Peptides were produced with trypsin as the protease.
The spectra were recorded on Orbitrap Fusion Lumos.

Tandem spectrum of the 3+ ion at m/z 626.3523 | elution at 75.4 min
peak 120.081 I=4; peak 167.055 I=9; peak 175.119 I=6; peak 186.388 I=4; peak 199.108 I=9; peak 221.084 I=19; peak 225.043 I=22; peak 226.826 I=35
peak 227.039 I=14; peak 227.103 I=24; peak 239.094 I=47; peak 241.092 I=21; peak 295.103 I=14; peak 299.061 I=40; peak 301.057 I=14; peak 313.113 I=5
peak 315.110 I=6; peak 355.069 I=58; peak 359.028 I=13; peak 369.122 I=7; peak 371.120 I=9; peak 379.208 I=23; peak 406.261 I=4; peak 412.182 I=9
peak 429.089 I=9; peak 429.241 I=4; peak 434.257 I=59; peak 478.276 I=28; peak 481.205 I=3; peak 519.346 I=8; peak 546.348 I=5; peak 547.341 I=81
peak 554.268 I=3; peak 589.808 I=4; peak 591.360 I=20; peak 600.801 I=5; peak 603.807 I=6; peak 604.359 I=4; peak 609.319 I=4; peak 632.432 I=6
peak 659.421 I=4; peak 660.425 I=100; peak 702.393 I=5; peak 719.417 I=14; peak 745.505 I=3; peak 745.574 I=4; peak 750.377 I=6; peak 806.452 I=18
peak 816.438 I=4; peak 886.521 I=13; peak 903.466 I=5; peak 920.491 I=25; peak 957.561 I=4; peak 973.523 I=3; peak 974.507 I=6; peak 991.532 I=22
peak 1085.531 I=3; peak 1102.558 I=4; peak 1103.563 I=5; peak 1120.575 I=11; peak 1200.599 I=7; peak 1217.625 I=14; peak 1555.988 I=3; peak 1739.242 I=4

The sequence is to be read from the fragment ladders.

The precursor m/z of 626.3523 at charge 3+ translates to a neutral mass of 1876.035 Da.

y series, reading in from the C-terminus, initial value water plus a proton (19.018):
y1 175.119: +156.101 = R
y3 379.208: +204.089 = tentatively F + G, order unknown
y4 478.276: +99.068 = V
y5 591.360: +113.084 = L/I
y6 719.417: +128.057 = Q
y7 806.452: +87.035 = S
y8 920.491: +114.039 = N
y9 991.532: +71.041 = A
y10 1120.575: +129.043 = E
y11 1217.625: +97.050 = P
Last y -> MH+ (whole peptide): 659.42 = a gap that this step does not resolve

In the b series, reading runs from the N-terminus and begins at a proton (1.007):
b1 434.257: +433.250 = a gap consistent with E, after taking off the terminal +304.21
b2 547.341: +113.084 = L/I
b3 660.425: +113.084 = L/I
b5 886.521: +226.096 = tentatively E + P, order unknown
b6 957.561: +71.040 = A

What the steps support is (433.250 Da)LLPEANSQLV(204.089 Da)R; they leave the rest open. L is written for L/I.

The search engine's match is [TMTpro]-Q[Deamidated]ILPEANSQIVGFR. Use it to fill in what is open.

433.250 Da is [TMTpro]-Q[Deamidated], whose residues add up to 433.250.
204.089 Da is GF, whose residues add up to 204.090.
Its calculated mass is 1876.038 Da, and the precursor gives 1876.035.

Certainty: confident, 99%
Peaks accounted for: 120.081 -> imm(F), 175.119 -> y1, 199.108 -> int PE-CO, 227.103 -> int PE, 379.208 -> y3, 406.261 -> a1, 412.182 -> int PEAN, 434.257 -> b1, 478.276 -> y4, 519.346 -> a2, 547.341 -> b2, 591.360 -> y5, 600.801 -> y11-NH3++, 609.319 -> y11++, 632.432 -> a3, 660.425 -> b3, 702.393 -> y6-NH3, 719.417 -> y6, 806.452 -> y7, 886.521 -> b5, 903.466 -> y8-NH3, 920.491 -> y8, 957.561 -> b6, 973.523 -> y9-H2O, 974.507 -> y9-NH3, 991.532 -> y9, 1102.558 -> y10-H2O, 1120.575 -> y10, 1200.599 -> y11-NH3, 1217.625 -> y11